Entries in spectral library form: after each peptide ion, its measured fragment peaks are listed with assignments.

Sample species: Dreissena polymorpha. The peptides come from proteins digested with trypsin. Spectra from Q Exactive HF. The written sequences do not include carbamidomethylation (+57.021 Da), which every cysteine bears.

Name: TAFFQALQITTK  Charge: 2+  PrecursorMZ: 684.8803
120.0810 (10000) (immonium F),
173.0922 (3557) (b2+),
145.0973 (2798) (a2+),
774.4715 (2311) (y7+),
267.1492 (2046) (internal FF-CO),
349.2077 (2030) (y3+),
320.1606 (1804) (b3+),
129.1024 (1774) (y1-H2O+),
902.5298 (1442) (y8+),
703.4353 (1372) (y6+),
101.0714 (1349) (immonium Q),
885.5074 (1346) (y8-NH3+),
313.1871 (1302) (internal QAL),
462.2929 (1205) (y4+),
1049.6038 (1094) (y9+),
276.1350 (1083) (internal FQ),
590.3534 (1019) (y5+),
275.1398 (869),
147.1131 (806) (y1+),
110.0717 (776),
242.1503 (740) (internal LQ),
143.1176 (739),
248.1611 (687) (y2+),
347.1717 (626) (internal FQA),
136.0755 (610),
424.2184 (583),
175.1196 (555),
159.0922 (530),
295.1434 (499) (internal FF),
165.1025 (439),
573.3273 (434) (y5-NH3+),
442.7640 (428) (y8-H2O++),
130.0865 (416) (y1-NH3+),
213.1599 (335),
423.2060 (332) (internal FFQ),
215.1391 (328) (internal IT),
302.1501 (323) (b3-H2O+),
185.1653 (321),
127.0869 (318),
1196.6693 (317) (y10+),
284.1969 (306),
441.2476 (291) (internal QALQ),
931.5133 (274),
572.3419 (272) (y5-H2O+),
494.2386 (262) (internal AFFQ),
191.1183 (260) (internal AF-CO),
219.1137 (258) (internal AF),
884.5247 (258) (y8-H2O+),
426.2736 (252) (internal ALQI),
296.1583 (245),
537.3041 (240),
942.4666 (235),
103.0546 (233),
102.0554 (230),
288.2033 (220),
187.1444 (219) (internal IT-CO),
185.1286 (216) (internal AL),
200.1036 (144) (internal QA),
588.3149 (140),
197.1291 (139) (internal IT-H2O),
230.1513 (137) (y2-H2O+),
460.2560 (135) (internal FQAL),
1043.5828 (133),
124.0870 (132)
Estimated probability: 0.99

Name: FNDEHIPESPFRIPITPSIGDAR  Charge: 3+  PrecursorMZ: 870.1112
927.0010 (10000) (y17++),
246.1564 (6353) (y2+),
643.2473 (3655) (b5+),
756.3290 (2981) (b6+),
615.2533 (2277) (a5+),
1607.8594 (1899),
1026.5542 (1876) (y10+),
813.9469 (1698) (y15++),
984.0397 (1681),
983.5530 (1437) (y18++),
728.3383 (1414) (a6+),
922.0191 (1288),
943.5126 (1095),
1205.5074 (969),
305.1828 (951),
1052.5643 (885) (y19++ M+1),
267.1092 (801) (internal EH),
715.3745 (760) (y7+),
418.2675 (735),
223.1553 (724) (internal HI-CO),
382.1365 (673) (internal DEH),
1139.6376 (651) (y11+),
496.1774 (622) (internal NDEH),
204.1346 (621),
482.2266 (567),
353.1820 (563),
1045.4891 (537),
1052.0707 (529) (y19++),
581.3292 (349),
251.1508 (347) (internal HI),
262.1190 (332) (b2+),
917.4080 (320),
1046.4731 (318),
918.4807 (315) (y17-NH3++),
377.1471 (309) (b3+),
934.4393 (308),
249.0972 (299) (internal EH-H2O),
714.3622 (290),
905.4811 (285),
874.4306 (284),
243.1354 (282),
770.4396 (280) (y14++),
842.4193 (271),
801.4205 (260),
816.4207 (257) (y8+),
1720.9285 (251),
229.1205 (248),
735.3416 (240) (b12++),
186.1243 (234),
626.2172 (226) (b5-NH3+),
240.0979 (222),
217.0967 (219),
212.1205 (218),
712.3112 (213),
1316.5337 (213),
506.1849 (210) (b4+),
799.4332 (207),
495.2177 (196) (internal DEHI),
698.3525 (195) (y7-NH3+),
917.9975 (195) (y17-H2O++),
739.3110 (195) (b6-NH3+),
405.1031 (194),
598.2217 (193),
878.4692 (190) (y16++)
Estimated probability: 0.99